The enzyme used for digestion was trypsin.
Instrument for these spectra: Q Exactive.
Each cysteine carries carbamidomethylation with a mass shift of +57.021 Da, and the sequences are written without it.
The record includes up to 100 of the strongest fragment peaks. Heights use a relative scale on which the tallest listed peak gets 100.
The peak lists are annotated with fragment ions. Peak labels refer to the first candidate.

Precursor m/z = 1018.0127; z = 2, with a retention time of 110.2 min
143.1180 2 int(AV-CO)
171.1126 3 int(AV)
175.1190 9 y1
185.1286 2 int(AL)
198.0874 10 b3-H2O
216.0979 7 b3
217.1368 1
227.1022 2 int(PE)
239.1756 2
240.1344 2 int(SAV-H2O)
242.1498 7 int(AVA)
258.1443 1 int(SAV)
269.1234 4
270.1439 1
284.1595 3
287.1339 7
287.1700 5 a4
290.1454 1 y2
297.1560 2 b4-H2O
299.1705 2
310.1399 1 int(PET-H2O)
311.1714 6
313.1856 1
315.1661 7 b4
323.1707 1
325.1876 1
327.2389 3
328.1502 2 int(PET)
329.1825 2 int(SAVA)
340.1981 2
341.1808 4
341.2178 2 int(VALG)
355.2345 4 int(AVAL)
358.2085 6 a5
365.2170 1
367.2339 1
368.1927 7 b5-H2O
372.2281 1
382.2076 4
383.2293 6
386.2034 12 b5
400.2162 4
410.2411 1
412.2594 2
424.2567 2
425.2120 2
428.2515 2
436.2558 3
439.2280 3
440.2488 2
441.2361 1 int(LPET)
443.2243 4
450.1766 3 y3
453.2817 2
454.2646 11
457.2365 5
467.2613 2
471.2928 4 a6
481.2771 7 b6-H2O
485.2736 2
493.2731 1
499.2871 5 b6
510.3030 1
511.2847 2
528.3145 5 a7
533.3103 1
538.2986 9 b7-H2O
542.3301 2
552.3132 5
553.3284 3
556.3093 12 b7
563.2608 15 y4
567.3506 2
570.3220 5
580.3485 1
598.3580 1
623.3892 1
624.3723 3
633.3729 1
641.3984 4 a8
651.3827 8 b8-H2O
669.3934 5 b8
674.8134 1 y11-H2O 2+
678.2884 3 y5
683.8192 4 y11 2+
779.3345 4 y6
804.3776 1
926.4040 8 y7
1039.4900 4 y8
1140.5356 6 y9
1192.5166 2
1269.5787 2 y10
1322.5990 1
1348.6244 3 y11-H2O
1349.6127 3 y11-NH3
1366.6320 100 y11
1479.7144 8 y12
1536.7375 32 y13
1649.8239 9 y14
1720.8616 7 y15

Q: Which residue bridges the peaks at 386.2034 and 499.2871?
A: The gap amounts to 113.0837; the matching residue is leucine or isoleucine (L/I) at residue mass 113.0841.

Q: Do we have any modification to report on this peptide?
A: No, there is none to report.

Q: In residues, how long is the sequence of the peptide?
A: 19 amino acid residues.

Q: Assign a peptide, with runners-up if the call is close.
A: GSAVALGLPETLFTDLCDR (very strong)

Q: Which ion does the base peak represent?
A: It is y11 at m/z 1366.6320: the last 11 residues (PETLFTDLCDR), charge 1+.